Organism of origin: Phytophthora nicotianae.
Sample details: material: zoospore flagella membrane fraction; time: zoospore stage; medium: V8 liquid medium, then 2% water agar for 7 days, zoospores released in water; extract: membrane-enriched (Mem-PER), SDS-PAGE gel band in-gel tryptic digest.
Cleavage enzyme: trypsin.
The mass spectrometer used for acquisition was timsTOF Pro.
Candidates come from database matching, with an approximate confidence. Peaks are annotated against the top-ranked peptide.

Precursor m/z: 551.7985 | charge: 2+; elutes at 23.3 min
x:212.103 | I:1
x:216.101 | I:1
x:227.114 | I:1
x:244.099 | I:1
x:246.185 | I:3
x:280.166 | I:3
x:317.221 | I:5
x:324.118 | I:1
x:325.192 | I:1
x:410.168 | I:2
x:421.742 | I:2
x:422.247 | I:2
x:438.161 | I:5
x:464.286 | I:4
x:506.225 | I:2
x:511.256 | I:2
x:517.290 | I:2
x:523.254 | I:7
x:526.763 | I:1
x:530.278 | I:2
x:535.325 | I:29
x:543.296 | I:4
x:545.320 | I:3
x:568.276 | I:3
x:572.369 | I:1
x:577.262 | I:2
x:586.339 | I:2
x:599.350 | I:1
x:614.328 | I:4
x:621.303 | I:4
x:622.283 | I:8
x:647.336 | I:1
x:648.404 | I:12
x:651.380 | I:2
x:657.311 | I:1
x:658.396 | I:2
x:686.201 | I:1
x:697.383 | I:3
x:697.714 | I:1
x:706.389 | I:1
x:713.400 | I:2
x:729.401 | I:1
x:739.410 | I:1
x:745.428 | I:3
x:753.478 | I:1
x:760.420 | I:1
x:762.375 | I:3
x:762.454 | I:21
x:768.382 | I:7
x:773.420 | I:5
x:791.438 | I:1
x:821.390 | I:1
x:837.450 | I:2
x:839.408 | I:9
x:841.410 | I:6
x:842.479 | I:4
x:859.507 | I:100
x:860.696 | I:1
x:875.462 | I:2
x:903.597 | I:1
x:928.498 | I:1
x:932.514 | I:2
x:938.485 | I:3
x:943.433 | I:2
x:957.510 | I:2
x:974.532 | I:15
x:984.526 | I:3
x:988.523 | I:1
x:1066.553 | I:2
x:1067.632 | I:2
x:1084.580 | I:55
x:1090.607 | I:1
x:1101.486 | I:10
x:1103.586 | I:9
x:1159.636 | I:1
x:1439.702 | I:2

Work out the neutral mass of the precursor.
First m/z − 1.00728, then × 2: 1101.582 Da.

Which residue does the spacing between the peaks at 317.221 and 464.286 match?
The two peaks differ by 147.065; this matches phenylalanine (F), residue mass 147.068.

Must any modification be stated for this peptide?
None to report.

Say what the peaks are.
{"246.185": "y2", "317.221": "y3", "464.286": "y4", "535.325": "y5", "648.404": "y6", "762.454": "y7", "859.507": "y8", "974.532": "y9", "568.276": "b5", "745.428": "y7-17", "842.479": "y8-17", "421.742": "y8-17^2", "957.510": "y9-17", "324.118": "b3-17", "438.161": "b4-17", "621.303": "b6-18", "622.283": "b6-17", "768.382": "b7-18", "839.408": "b8-18", "938.485": "b9-18", "216.101": "a2", "212.103": "internal-PN", "543.296": "internal-PNIAF", "614.328": "internal-PNIAFA"}

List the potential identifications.
#1 QDPNIAFAVK, 99%